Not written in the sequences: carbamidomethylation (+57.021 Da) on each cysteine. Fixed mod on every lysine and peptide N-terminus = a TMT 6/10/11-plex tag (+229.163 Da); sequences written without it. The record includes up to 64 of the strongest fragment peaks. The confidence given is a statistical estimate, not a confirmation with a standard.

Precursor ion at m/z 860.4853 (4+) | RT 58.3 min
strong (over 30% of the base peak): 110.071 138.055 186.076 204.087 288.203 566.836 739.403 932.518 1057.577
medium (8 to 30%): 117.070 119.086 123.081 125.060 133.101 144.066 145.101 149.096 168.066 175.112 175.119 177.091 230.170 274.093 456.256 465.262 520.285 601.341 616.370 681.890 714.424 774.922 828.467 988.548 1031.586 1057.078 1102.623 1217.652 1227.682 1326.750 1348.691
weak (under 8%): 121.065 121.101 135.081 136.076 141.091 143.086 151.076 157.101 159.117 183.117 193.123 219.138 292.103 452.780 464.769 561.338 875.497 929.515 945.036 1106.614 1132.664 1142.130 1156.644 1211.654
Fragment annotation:
- 110.071: H immonium
- 175.119: y1
- 230.170: whole tag
- 288.203: y2
- 601.341: b3
- 714.424: b4
- 774.922: y25⁴⁺
- 828.467: b5
- 929.515: b6
- 945.036: y14²⁺
- 988.548: y15²⁺
- 1057.078: y16²⁺
- 1057.577: b7
- 1106.614: y17²⁺
- 1142.130: y18²⁺
- 1156.644: b8
- 1227.682: b9
- 1326.750: b10
Match: IEELNTQVAVHSEQIQISKTEVTDLR
Probability: 90%
PTMs: only the fixed ones
Molecular formula: C143[13C]8H254N38[15N]2O50
Share of listed intensity explained: 29%
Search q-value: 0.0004
Species: Mus musculus
Observed mass: 3437.912 Da
Further peaks fit a co-eluting peptide: KTESIDVMDAVGSNIVVSTR [z=3] - y5 561.338, y8 875.497, y9 932.518, y10 1031.586, y11 1102.623, b6 1132.664, y12 1217.652, y13 1348.691

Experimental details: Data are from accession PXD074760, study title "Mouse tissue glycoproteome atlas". Derived from Mus musculus. RIPA lysis, acetone precipitation, reduction/alkylation, trypsin digestion, TMT11plex labelling per tissue (5 male, 5 female, pooled reference), ZIC-HILIC glycopeptide enrichment; nanoLC on Aurora column, Orbitrap Exploris 240, positive DDA, stepped HCD for glycopeptides. Sample conditions: strain: C57BL/6N; material: small intestine; extract: glycopeptide enriched (ZIC-HILIC); sex: 5 male and 5 female mice plus pooled reference in one TMT set. Enzyme used for proteolysis: trypsin. Instrument and fragmentation method: Orbitrap Exploris 240, HCD.